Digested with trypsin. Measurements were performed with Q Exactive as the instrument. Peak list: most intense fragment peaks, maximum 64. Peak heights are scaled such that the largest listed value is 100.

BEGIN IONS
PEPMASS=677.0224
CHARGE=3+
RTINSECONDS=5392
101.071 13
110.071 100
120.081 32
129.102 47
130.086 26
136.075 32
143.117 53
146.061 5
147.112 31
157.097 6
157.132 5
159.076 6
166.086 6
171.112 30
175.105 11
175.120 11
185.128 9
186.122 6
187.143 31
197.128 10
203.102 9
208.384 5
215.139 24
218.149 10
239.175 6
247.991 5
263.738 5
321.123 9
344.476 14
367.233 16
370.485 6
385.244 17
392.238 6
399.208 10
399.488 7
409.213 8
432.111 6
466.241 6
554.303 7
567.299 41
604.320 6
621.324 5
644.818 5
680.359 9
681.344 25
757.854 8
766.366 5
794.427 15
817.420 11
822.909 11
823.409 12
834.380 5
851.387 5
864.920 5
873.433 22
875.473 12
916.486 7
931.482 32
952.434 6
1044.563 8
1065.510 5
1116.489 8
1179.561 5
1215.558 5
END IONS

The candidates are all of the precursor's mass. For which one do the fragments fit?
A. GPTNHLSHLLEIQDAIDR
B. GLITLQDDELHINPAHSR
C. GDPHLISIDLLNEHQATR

Candidate B, GLITLQDDELHINPAHSR.

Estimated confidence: near certain
Assigned peaks: immonium Q (101.071), immonium H (110.071), a2 (143.117), b2 (171.112), y1 (175.120), int(IT-CO) (187.143), int(IT-H2O) (197.128), int(IT) (215.139), b4-H2O (367.233), b4 (385.244), y3 (399.208), y8(2+) (466.241), y5 (567.299), y11(2+) (644.818), y6 (681.344), y13-NH3(2+) (757.854), y13(2+) (766.366), y7 (794.427), y14(2+) (822.909), y14(2+)+i (823.409), y15-NH3(2+) (864.920), y15(2+) (873.433), y8 (931.482), y9 (1044.563)